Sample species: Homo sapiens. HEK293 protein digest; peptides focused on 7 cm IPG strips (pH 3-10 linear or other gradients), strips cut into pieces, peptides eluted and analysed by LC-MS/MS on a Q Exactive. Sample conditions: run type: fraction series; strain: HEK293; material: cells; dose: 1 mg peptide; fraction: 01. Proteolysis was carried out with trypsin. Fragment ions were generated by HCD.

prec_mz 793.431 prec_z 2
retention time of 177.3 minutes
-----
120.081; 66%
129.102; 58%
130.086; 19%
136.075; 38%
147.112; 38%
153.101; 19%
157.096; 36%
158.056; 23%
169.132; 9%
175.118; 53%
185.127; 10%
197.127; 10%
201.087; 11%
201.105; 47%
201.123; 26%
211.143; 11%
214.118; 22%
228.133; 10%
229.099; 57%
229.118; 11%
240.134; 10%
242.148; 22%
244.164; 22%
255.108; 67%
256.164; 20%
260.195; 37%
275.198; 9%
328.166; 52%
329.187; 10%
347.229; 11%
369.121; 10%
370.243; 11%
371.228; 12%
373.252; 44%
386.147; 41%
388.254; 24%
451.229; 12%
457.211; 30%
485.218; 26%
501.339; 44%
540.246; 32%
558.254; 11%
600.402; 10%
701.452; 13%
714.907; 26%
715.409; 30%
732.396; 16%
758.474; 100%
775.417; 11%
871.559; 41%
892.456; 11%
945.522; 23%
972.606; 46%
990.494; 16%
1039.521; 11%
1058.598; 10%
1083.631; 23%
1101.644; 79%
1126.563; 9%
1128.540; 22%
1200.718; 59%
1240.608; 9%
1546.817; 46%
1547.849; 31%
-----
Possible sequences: {"[+43.0058]-NPMVETLGTVLQLK": "99%"}
Mods: carbamylation on the N-terminus
Elemental formula: C69H120N18O22S
Monoisotopic mass: 1584.8545 Da
From protein: Tyrosine-protein phosphatase non-receptor type 11 (PTPN11, Q06124)
Location: 200-213
Organism: Homo sapiens
Residues the ladder does not order: none
Explained peaks: y1-H2O = 129.102, y1-NH3 = 130.086, y1 = 147.112, b1 = 158.056, int(PM-CO) = 201.105, int(TV) = 201.123, int(PM) = 229.099, int(VE) = 229.118, int(LQ) = 242.148, b2 = 255.108, y2 = 260.195, int(PMV) = 328.166, b3-NH3 = 369.121, y3-H2O = 370.243, y3-NH3 = 371.228, b3 = 386.147, y3 = 388.254, int(PMVE) = 457.211, b4 = 485.218, y4 = 501.339, int(PMVET) = 558.254, y5 = 600.402, y6 = 701.452, y13++ = 714.907, y13++ iso1 = 715.409, y7 = 758.474, y8 = 871.559, y9 = 972.606, y10-H2O = 1083.631, y10 = 1101.644, y11 = 1200.718